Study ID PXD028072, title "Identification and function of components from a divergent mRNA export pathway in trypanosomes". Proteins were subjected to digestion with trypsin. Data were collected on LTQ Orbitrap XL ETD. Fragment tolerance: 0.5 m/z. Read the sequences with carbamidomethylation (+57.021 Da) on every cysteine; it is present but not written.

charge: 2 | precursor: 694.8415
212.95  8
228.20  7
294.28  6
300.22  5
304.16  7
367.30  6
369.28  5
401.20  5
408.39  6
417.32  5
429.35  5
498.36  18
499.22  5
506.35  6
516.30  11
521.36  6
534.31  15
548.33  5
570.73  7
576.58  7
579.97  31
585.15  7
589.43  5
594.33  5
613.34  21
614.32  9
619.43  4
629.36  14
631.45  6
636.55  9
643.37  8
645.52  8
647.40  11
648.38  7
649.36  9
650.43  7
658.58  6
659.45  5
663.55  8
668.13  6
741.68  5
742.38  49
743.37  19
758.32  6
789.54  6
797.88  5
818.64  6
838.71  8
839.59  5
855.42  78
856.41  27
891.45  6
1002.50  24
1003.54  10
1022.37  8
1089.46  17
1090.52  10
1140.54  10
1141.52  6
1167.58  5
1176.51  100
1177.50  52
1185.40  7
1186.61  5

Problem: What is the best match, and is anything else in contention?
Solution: VLSSFIEDMYGK
Est. probability: 99%
Could also be: none

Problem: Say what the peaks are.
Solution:
300.22,b3
367.30,y3
369.28,b4-H2O
498.36,y4
499.22,y4 iso1
506.35,a5
516.30,b5-H2O
534.31,b5
579.97,y10-H2O^2
613.34,y5
614.32,y5 iso1
619.43,a6
629.36,b6-H2O
636.55,y11-H2O^2
645.52,y11^2
647.40,b6
742.38,y6
743.37,y6 iso1
855.42,y7
856.41,y7 iso1
891.45,b8
1002.50,y8
1003.54,y8 iso1
1022.37,b9
1089.46,y9
1090.52,y9 iso1
1167.58,b10-H2O
1176.51,y10
1177.50,y10 iso1

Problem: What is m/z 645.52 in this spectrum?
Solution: The peak at m/z 645.52 is the ion y11^2, which here means the last 11 residues (LSSFIEDMYGK), charge 2+.

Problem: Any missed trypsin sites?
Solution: Missed cleavages: none.

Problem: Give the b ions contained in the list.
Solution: b3, b5, b6, b8 and b9.

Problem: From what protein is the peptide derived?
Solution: Histone H2B (TCDM_14237, V5D812), residues 71 to 82.